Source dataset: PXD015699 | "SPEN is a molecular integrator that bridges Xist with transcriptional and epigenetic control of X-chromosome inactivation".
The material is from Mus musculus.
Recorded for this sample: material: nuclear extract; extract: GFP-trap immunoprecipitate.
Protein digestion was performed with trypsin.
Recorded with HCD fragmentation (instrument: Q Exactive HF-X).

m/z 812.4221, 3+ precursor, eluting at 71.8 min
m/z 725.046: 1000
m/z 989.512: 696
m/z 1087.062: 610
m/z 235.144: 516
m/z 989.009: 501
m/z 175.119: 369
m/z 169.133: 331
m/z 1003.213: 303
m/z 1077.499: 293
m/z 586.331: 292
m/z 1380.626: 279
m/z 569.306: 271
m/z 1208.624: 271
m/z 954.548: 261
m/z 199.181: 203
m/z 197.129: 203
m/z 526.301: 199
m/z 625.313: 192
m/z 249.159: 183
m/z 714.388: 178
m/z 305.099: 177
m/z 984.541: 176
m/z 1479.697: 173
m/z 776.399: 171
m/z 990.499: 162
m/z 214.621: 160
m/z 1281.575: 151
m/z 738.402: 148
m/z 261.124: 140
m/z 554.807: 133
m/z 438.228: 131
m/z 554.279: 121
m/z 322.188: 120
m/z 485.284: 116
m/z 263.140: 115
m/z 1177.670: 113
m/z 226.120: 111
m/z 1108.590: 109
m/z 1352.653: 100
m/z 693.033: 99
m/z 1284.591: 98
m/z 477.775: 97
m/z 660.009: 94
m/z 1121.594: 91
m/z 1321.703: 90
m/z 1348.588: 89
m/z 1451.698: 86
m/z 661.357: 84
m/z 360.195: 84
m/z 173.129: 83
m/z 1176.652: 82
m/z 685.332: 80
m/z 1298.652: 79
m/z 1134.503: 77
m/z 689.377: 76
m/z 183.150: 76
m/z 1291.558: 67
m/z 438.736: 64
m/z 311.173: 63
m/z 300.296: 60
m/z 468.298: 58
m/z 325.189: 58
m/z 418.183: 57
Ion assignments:
| m/z | ion |
|---|---|
| 175.119 | y1 +R |
| 554.279 | y4 +HQN |
| 625.313 | y5 +A |
| 738.402 | y6 +L |
| 438.228 | y7++ +H |
| 989.009 | y17++ |
| 1087.062 | y19++ +PV |
| 725.046 | y19+++ |
| 263.140 | b2 +YV |
| 360.195 | b3 +P |
| 235.144 | a2 |
| 322.188 | int. HLA |
| 989.512 | y17++ iso1 |
Possible sequences:
- YVPVSCEKEVEALLHLAHQNR, good, 90%
Modifications: none | Calculated monoisotopic mass: 2434.2427 Da | Precursor mass error: +0.7 ppm | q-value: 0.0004 | Observed mass: 2434.244 Da | Stretches of unproven order: Y1-V2, S5-L14, H18-N20